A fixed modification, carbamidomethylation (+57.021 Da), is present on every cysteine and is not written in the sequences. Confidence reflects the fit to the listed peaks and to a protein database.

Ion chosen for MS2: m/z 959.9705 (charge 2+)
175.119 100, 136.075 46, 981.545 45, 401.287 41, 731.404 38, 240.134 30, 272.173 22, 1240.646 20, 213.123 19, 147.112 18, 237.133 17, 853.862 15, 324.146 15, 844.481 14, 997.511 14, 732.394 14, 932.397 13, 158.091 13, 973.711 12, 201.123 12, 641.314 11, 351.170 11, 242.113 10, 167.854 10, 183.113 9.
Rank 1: KEEYECVHLSAGDLLR
Certainty: highly likely
Alternative assignments: n/a
Modifications: only the fixed ones; Elemental formula: C82H131N23O28S; Monoisotopic mass: 1917.9255 Da; Intensity explained: 68%; Bonds covered: 6 of 15; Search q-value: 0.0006; Measured neutral mass: 1917.926 Da; Termini: one end was not made by the enzyme; Stretches of unproven order: K1-E5, C6-V7, S10-D13
Explained peaks: 136.075 (Imm-Y); 158.091 (y1-17); 175.119 (y1); 183.113 (int. LS-18); 201.123 (int. LS); 237.133 (int. VH); 240.134 (b2-18); 401.287 (y3); 731.404 (y7); 844.481 (y8); 981.545 (y9); 1240.646 (y11)

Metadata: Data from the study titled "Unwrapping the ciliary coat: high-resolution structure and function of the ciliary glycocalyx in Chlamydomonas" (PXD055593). In terms of species, the sample is from Chlamydomonas reinhardtii. Sample conditions: strain: M32; genotype: wild type; material: isolated cilia. Peptides were produced with trypsin as the protease. Run on Q Exactive HF, fragmented with HCD.